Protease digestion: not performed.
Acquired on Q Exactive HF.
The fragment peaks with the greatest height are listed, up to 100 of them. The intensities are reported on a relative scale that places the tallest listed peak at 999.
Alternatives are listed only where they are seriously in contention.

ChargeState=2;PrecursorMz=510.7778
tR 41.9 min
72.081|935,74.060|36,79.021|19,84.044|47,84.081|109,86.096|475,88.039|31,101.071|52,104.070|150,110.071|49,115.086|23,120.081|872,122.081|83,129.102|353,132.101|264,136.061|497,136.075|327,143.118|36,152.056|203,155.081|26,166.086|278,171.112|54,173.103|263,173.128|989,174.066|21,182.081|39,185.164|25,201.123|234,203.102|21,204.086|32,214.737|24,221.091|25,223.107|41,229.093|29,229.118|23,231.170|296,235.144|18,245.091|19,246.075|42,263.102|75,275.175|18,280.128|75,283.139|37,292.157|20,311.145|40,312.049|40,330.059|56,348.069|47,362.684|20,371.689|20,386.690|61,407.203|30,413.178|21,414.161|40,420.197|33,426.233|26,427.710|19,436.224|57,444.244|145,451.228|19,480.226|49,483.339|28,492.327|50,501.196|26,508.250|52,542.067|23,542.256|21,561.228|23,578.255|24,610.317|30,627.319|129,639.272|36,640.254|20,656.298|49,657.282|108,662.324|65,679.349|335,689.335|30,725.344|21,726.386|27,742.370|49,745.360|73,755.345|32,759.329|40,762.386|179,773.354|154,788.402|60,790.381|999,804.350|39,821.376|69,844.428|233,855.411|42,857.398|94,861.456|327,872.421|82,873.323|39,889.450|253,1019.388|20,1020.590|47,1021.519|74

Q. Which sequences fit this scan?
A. YSRTPGQVL
Est. probability: 98%
Other candidates: none close

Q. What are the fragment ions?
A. y1 at 132.101, y2 at 231.170, b3 at 407.203, b4 at 508.250, b6 at 662.324, b7 at 790.381, b8 at 889.450, b7-NH3 at 773.354, b7-H2O++ at 386.690, b8-NH3 at 872.421, b8-H2O++ at 436.224, a2 at 223.107, a7 at 762.386, a8 at 861.456, internal PGQ at 283.139, imm. V at 72.081, imm. T at 74.060, imm. Q-NH3 at 84.044, imm. L/I at 86.096, imm. Q at 101.071, imm. Y at 136.075

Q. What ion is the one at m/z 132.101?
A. It is y1 at m/z 132.101: the last residue (L), charge 1+.

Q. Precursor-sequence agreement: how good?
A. The m/z calculates to 510.7773, so the error is +1.0 ppm.

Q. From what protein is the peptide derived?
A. Serine/threonine-protein kinase greatwall (MASTL, Q96GX5, Homo sapiens), residues 204 to 212.

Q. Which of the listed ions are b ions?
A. b3, b4, b6, b7 and b8.